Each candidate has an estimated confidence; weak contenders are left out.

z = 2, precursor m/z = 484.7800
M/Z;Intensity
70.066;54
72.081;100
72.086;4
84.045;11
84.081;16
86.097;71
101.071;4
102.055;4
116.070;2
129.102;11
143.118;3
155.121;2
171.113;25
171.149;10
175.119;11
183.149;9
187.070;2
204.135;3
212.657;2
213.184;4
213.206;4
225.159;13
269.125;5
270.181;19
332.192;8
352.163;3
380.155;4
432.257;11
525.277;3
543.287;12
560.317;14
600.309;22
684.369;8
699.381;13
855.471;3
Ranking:
#1 IGVVGPNGAGK: 0.99
Modifications: none
Chemical formula: C42H73N13O13
Monoisotopic mass: 967.5451 Da
Intensity explained: 74%
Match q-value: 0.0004
Annotated peaks:
* 70.066 = imm. P
* 72.081 = imm. V
* 84.081 = imm. K-NH3
* 86.097 = imm. L/I
* 129.102 = y(1)-H2O
* 143.118 = a(2)
* 171.113 = b(2)
* 204.135 = y(2)
* 269.125 = internal GPN
* 270.181 = b(3)
* 332.192 = y(4)
* 543.287 = y(6)
* 600.309 = y(7)
* 699.381 = y(8)
* 855.471 = y(10)

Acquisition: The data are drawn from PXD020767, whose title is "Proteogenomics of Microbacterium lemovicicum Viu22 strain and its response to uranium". The sample is from Microbacterium sp. LEw-1055. Experimental condition: strain: Viu22. Enzymatic digestion was performed using trypsin. Mass spectrometer used: Q Exactive HF.